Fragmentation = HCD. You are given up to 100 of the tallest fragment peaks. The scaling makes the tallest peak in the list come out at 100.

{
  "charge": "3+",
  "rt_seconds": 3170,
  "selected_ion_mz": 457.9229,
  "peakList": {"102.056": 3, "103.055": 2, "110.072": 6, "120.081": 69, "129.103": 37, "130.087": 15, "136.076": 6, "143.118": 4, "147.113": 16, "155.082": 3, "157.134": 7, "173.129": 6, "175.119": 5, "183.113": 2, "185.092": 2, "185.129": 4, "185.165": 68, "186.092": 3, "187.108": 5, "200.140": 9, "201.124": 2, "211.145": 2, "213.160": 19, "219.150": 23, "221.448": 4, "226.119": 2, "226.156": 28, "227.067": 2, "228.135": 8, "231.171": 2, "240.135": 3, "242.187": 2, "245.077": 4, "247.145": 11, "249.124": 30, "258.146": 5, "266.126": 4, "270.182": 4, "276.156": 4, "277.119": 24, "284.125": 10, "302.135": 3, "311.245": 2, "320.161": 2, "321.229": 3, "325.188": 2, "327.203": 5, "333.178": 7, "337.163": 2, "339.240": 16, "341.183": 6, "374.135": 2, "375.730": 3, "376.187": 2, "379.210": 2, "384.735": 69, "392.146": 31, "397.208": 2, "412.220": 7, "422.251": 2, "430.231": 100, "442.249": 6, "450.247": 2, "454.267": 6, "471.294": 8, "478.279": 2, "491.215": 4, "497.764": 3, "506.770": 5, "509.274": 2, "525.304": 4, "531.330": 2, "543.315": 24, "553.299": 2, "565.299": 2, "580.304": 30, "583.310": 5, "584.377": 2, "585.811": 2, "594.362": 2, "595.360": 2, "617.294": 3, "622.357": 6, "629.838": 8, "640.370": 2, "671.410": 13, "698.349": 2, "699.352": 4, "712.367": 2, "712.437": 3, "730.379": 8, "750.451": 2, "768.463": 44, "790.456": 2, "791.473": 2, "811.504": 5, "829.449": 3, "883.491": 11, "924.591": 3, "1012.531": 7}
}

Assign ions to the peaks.
147.113 is y1 +K; 276.156 is y2 +E; 333.178 is y3 +G; 430.231 is y4 +P; 543.315 is y5 +I; 671.410 is y6 +K; 768.463 is y7 +P; 384.735 is y7^2+; 883.491 is y8 +D; 442.249 is y8^2+; 1012.531 is y9 +E; 506.770 is y9^2+; 580.304 is y10^2+ +F; 629.838 is y11^2+ +V; 213.160 is b2 +IV; 829.449 is b7; 129.103 is y1-H2O; 130.087 is y1-NH3; 258.146 is y2-H2O; 412.220 is y4-H2O; 525.304 is y5-H2O; 327.203 is y6-H2O^2+; 750.451 is y7-H2O; 375.730 is y7-H2O^2+; 497.764 is y9-H2O^2+; 185.165 is a2; 155.082 is internal PG; 211.145 is internal IP; 219.150 is internal VF-CO; 226.156 is internal PK; 227.067 is internal ED-H2O; 242.187 is internal KI; 245.077 is internal ED; 247.145 is internal VF; 249.124 is internal FE-CO; 277.119 is internal FE; 284.125 is internal PGE; 339.240 is internal PKI; 341.183 is internal DPK; 374.135 is internal FED-H2O; 376.187 is internal VFE; 392.146 is internal FED; 397.208 is internal IPGE; 454.267 is internal DPKI; 491.215 is internal VFED; 622.357 is internal PKIPGE; 102.056 is immonium E; 120.081 is immonium F

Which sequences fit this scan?
IVFEDPKIPGEK
Est. probability: 0.99

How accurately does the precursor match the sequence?
The calculated value is m/z 457.9221, and the resulting error is +1.7 ppm.

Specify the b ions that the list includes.
b2 and b7.